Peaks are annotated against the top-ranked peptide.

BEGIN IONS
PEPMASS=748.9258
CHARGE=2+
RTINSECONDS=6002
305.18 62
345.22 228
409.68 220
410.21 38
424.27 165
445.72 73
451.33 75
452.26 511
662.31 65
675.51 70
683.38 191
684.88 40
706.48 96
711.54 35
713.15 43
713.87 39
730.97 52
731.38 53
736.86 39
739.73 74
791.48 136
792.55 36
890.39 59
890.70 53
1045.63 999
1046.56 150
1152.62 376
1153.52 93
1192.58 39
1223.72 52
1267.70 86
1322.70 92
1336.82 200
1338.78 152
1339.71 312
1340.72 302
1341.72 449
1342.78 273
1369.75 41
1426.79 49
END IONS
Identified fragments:
- y3, 345.22
- y7-H2O++ or y7-NH3++, 409.68
- a1, 424.27
- b1, 452.26
- b3, 662.31
- y6, 706.48
- b4, 791.48
- b4 isotope, 792.55
- b5, 890.39
- y9, 1045.63
- y9 isotope, 1046.56
- b7, 1152.62
- b7 isotope, 1153.52
- b8, 1223.72
- b9, 1322.70
Best match: [TMTpro]-FPLEVFDAVR
Estimated confidence: 0.99
Could also be: none
Theoretical neutral mass: 1495.8360 Da | Error: +0.7 ppm | Cleavages seen: 7 of 9 | Source protein: Anthraniloyl-CoA monooxygenase (KY5_6122, A0A291QH52) | Protein's organism: Streptomyces formicae | Precursor neutral mass: 1495.837 Da | Residues the ladder does not order: P2-L3, F6-D7

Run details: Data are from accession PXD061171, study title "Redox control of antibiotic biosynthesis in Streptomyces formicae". The material is from Streptomyces formicae. Digestion enzyme: trypsin. Precursors were fragmented using CID; instrument: Orbitrap Eclipse. Fragment masses are of low resolution, good to about 0.5 m/z.